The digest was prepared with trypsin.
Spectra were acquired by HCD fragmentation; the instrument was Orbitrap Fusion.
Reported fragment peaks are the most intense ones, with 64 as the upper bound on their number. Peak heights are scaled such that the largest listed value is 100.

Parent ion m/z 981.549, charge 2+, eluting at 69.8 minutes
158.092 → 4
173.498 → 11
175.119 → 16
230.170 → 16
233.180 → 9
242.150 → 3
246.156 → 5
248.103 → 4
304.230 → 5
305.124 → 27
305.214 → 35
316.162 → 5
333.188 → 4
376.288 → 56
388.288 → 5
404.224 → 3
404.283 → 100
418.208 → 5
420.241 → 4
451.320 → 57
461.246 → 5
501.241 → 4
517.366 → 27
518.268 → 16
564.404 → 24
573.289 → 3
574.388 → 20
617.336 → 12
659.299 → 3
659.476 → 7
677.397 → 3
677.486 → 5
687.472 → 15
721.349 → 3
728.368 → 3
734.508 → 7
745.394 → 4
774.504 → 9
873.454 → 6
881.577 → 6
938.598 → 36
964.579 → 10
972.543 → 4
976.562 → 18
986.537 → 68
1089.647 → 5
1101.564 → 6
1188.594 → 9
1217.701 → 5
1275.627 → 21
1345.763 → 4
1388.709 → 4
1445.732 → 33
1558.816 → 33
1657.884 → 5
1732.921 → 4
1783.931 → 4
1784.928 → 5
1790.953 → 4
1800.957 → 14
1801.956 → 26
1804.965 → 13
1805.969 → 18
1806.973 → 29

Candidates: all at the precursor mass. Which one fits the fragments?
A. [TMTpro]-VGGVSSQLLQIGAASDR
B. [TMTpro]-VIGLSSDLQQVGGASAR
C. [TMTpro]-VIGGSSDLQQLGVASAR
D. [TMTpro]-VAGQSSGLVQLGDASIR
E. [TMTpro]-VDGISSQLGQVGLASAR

The peptide is [TMTpro]-VIGLSSDLQQVGGASAR (B).

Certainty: secure
Assignments: 158.092 (y1-NH3), 175.119 (y1), 242.150 (int(LQ)), 246.156 (y2), 305.214 (tag ion), 316.162 (y3-NH3), 333.188 (y3), 376.288 (a1), 404.224 (y4), 404.283 (b1), 461.246 (y5), 501.241 (y6-NH3), 517.366 (b2), 518.268 (y6), 574.388 (b3), 617.336 (y7), 659.476 (a4), 687.472 (b4), 728.368 (y8-NH3), 745.394 (y8), 774.504 (b5), 873.454 (y9), 972.543 (parent-H2O(2+)), 976.562 (b7), 986.537 (y10), 1089.647 (b8), 1101.564 (y11), 1188.594 (y12), 1217.701 (b9), 1275.627 (y13), 1345.763 (b10), 1388.709 (y14), 1445.732 (y15), 1558.816 (y16)